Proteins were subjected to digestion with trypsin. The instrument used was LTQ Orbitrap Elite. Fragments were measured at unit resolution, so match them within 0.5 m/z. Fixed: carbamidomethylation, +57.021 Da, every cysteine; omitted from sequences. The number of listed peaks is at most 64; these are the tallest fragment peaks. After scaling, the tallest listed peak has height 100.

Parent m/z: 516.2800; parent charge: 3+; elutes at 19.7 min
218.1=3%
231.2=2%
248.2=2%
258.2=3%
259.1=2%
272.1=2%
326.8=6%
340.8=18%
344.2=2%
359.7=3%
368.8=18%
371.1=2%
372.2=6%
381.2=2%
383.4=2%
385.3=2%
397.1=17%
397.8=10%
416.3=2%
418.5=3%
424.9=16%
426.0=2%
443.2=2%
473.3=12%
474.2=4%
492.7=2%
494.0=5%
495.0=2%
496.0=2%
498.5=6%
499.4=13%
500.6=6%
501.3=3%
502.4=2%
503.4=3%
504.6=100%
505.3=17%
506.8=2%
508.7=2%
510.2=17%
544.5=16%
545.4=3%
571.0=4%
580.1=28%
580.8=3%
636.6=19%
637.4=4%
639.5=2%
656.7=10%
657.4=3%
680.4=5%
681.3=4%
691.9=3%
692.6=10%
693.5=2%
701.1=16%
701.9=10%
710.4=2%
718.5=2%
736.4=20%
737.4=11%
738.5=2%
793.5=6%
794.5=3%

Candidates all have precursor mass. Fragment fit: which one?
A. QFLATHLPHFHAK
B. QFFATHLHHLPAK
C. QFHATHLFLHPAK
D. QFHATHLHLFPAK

A. Matched b and y ions stand at 11 for A, 5 for B, 4 for C and 5 for D.

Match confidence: 0.99
Peak labels: 218.1 (y2) | 736.4 (y6) | 368.8 (y6^2+) | 494.0 (y8^2+) | 544.5 (y9^2+) | 580.1 (y10^2+) | 636.6 (y11^2+) | 258.2 (b2-H2O) | 372.2 (b3-NH3) | 443.2 (b4-NH3) | 340.8 (b6-H2O^2+) | 397.1 (b7-H2O^2+) | 701.1 (b12^2+ or y12-H2O^2+) | 737.4 (y6 isotope)